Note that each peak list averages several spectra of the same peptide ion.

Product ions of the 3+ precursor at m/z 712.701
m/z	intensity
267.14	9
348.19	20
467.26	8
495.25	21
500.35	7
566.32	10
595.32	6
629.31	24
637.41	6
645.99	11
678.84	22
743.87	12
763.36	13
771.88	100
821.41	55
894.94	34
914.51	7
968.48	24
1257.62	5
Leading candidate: SLFFVGEVGGNDYNHLIVR (0.99)
Modified residues: none
Explained intensity: 91%
Order not fixed by the main ion series: S1-L2, G6-E7, G9-D12, Y13-N14, L16-R19
Fragment ions:
500.35: y(4)
637.41: y(5)
914.51: y(7)
1257.62: y(11)
629.31: y(11)++
678.84: y(12)++
771.88: y(14)++
821.41: y(15)++
894.94: y(16)++
968.48: y(17)++
645.99: y(17)+++
348.19: b(3)
495.25: b(4)
763.36: y(14)-NH3++
467.26: a(4)

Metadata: The sample under study is from Zea mays. For these spectra the fragmentation method was CID.